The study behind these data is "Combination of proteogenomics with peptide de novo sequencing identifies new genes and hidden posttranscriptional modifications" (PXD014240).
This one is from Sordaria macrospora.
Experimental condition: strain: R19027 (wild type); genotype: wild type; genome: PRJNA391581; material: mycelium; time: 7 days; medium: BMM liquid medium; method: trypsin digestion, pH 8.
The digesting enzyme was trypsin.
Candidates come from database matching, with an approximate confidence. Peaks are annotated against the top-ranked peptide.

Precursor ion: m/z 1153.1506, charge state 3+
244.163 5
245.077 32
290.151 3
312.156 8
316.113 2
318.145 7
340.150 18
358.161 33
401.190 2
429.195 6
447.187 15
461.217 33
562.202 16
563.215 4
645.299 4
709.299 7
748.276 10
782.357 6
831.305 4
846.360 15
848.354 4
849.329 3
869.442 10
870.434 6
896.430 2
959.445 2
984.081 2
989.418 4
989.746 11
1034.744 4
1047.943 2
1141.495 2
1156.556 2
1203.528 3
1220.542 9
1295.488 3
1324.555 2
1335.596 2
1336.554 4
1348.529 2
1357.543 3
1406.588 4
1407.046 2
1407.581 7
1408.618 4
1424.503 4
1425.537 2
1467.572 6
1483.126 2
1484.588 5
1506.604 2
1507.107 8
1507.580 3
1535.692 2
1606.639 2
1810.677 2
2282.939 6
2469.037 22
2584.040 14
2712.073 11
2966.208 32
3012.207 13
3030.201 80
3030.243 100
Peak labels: 461.217 = y4 | 709.299 = y6 +M(ox)T | 846.360 = y7 +H | 959.445 = y8 +I | 1220.542 = y10 +NF | 1335.596 = y11 +D | 1141.495 = y20(2+) | 2712.073 = y24 | 245.077 = b2 +ED | 358.161 = b3 +L | 429.195 = b4 +A | 645.299 = y6-64 | 782.357 = y7-64 | 1156.556 = y10-64 | 1203.528 = y10-17 | 3012.207 = y27-17 | 1506.604 = y27-17(2+) | 340.150 = b3-18 | 318.145 = internal PGY | 447.187 = internal PGYE
Interpretation: EDLAPGYEDGETSTEEEAQADNFIHM(ox)TPGC(cam)K [0.90]
Mods: oxidation on M26 and carbamidomethylation on C30 | Chemical formula: C143H213N37O59S2 | Precursor error: +1.6 ppm | Backbone bonds with an ion: 11 of 30 | Protein match: Orotidine 5'-phosphate decarboxylase (SMACR_07225, A0A8S8ZL45) | Protein positions: 298-328 | Stretches of unproven order: E1-D2, P5-Y7, E8-E11, T12-A20, N22-F23, M26-T27, P28-K31